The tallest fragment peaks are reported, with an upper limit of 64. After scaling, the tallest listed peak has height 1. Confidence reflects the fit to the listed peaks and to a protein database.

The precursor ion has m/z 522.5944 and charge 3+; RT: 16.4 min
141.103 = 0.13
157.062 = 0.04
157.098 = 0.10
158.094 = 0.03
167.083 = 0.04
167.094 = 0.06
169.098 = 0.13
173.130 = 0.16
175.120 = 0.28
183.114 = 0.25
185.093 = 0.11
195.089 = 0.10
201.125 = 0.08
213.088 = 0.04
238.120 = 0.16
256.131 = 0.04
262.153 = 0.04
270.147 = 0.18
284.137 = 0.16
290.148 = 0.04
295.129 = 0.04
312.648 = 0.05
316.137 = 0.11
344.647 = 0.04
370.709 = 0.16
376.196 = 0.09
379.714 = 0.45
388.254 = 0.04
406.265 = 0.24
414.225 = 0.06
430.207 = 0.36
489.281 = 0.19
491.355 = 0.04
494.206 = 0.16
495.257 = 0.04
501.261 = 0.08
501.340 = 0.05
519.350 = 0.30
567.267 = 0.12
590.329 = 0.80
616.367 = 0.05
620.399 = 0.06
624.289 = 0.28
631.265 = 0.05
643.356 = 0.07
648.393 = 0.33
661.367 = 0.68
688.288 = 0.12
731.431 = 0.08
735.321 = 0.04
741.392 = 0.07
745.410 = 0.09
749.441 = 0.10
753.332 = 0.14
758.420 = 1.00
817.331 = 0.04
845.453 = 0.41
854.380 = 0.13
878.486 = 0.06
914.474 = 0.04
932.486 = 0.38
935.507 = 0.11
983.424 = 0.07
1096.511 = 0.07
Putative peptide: (+304.21)-TLETEGHGM(+15.99)DR
Confidence in the match: confident
Modified residues: a TMTpro tag on the N-terminus and oxidation on M9; Elemental formula: C57[13C]7H105N17[15N]2O24S; Calculated mass: 1564.7476 Da; Explained intensity: 37%; Cleavages seen: 9 of 10; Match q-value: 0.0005; Organism: Mus musculus; Precursor neutral mass: 1564.761 Da; Order not fixed by the main ion series: G8-M9
Fragment annotation: y1-17 158.094; y1 175.120; y5-64^2 284.137; y2 290.148; y6-64^2 312.648; y5^2 316.137; y6^2 344.647; b1 406.265; y4-64 430.207; a2 491.355; y4 494.206; prec-64^3 501.261; b2-18 501.340; b2 519.350; y5-64 567.267; a3 620.399; y6-64 624.289; y5 631.265; b3 648.393; y6 688.288; b4-18 731.431; b4 749.441; y7-64 753.332; y7 817.331; y8-64 854.380; b5 878.486; b6 935.507; y9-64 983.424; y10-64 1096.511

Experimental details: Organism of origin: Mus musculus. Sample conditions: run type: fraction series; material: hippocampus; fraction: 20. Digestion: trypsin. Instrument: Orbitrap Exploris 480, HCD.